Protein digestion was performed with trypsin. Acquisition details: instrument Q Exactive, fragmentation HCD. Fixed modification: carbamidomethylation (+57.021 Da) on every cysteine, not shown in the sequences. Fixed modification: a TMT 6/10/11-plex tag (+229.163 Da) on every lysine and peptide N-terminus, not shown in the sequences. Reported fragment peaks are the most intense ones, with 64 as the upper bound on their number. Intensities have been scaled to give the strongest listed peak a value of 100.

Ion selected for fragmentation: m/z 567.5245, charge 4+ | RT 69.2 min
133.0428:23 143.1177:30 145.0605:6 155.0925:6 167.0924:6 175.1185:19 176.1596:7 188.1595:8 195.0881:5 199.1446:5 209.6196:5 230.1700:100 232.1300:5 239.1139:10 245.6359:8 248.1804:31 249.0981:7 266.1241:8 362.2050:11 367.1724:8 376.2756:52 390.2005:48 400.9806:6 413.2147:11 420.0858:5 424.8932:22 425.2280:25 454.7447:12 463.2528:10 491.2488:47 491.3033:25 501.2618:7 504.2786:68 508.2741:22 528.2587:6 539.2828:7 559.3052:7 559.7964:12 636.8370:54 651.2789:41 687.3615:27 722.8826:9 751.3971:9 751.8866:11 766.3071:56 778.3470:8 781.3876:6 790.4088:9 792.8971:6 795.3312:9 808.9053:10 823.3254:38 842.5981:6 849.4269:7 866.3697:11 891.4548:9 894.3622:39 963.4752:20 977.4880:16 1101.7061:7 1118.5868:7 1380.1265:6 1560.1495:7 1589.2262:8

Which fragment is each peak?
y1+ at 376.2756, y2+ at 491.3033, y5++ at 454.7447, y6++ at 504.2786, y8++ at 636.8370, y8+++ at 424.8932, y9++ at 687.3615, y10++ at 722.8826, y11++ at 751.3971, y11+++ at 501.2618, y12++ at 808.9053, b1+ at 390.2005, b2+ at 491.2488, b3+ at 651.2789, b4+ at 766.3071, b5+ at 823.3254, b6+ at 894.3622, y4-NH3+ at 790.4088, y5-NH3+ at 891.4548, y7-NH3+ at 1118.5868, y7-H2O++ at 559.3052, y7-NH3++ at 559.7964, a1+ at 362.2050, a2+ at 463.2528, a5+ at 795.3312, a6+ at 866.3697, internal TH at 239.1139, internal HQ at 266.1241, internal THQ at 367.1724, imm(C(cam)) at 133.0428, intact tag at 230.1700, y8+++ isotope at 425.2280

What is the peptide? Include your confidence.
CTCN(+0.98)GATHQVTCRDK
Chance of being right: 99%
Other contenders: none found

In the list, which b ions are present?
b1, b2, b3, b4, b5 and b6.

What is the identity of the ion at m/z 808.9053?
The ion y12++ gives the peak at m/z 808.9053; it corresponds to the last 12 residues (NGATHQVTCRDK), charge 2+.